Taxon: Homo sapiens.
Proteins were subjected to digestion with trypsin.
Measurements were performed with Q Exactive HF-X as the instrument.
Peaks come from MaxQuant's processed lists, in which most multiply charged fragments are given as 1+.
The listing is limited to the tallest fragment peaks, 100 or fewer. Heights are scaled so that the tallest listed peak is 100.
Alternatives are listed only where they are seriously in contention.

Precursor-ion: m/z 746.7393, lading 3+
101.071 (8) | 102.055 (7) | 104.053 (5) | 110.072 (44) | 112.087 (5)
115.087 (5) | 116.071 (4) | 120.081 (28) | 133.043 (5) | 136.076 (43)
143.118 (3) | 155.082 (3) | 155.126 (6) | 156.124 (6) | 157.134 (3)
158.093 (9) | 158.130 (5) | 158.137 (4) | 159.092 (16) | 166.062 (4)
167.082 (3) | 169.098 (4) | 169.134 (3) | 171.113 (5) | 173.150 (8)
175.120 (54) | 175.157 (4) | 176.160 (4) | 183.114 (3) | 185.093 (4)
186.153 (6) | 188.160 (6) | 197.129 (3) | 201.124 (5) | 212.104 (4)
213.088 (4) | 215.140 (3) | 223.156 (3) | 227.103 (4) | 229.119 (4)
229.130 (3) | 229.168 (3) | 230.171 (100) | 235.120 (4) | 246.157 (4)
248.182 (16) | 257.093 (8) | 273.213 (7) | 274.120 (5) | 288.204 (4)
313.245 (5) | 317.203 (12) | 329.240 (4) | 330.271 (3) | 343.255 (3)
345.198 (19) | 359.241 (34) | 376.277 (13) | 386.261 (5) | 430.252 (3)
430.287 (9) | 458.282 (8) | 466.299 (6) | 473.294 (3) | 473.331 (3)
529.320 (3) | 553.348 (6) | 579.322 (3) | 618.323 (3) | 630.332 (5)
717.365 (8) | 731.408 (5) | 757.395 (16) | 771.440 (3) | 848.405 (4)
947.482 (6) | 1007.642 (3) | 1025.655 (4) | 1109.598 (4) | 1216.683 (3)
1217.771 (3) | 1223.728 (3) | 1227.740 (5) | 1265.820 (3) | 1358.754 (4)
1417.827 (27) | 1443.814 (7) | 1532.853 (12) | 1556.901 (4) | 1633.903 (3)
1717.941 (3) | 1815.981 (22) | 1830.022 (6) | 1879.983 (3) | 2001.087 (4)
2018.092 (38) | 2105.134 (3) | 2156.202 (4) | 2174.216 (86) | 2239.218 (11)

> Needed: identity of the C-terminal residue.
R, that is, arginine.

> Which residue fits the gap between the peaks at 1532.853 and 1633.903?
Spacing 101.050 -> threonine (T), residue mass 101.048.

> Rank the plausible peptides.
[TMT6plex]-DLM[Oxidation]TDLK[TMT6plex]SEISGDLAR
Match probability: 99%

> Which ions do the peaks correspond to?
[(175.120, "y1"), (246.157, "y2"), (359.241, "y3"), (618.323, "y6"), (731.408, "y7"), (947.482, "y9"), (1417.827, "y11"), (1532.853, "y12"), (1633.903, "y13"), (345.198, "b1"), (458.282, "b2"), (1879.983, "b13"), (158.093, "y1-NH3"), (229.130, "y2-NH3"), (1830.022, "y15-CH4SO"), (757.395, "b5-CH4SO"), (1227.740, "b7-CH4SO"), (1443.814, "b9-CH4SO"), (1556.901, "b10-CH4SO"), (1815.981, "b13-CH4SO"), (317.203, "a1"), (430.287, "a2"), (102.055, "imm E"), (104.053, "imm M"), (112.087, "imm R-NH3"), (230.171, "intact tag")]

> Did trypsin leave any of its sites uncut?
Number missed: 1, directly after K7.

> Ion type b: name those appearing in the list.
b1, b2 and b13.

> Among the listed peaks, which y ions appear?
y1, y2, y3, y6, y7, y9, y11, y12 and y13.

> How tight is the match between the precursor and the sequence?
Error in ppm: -0.8 (calculated m/z 746.7399).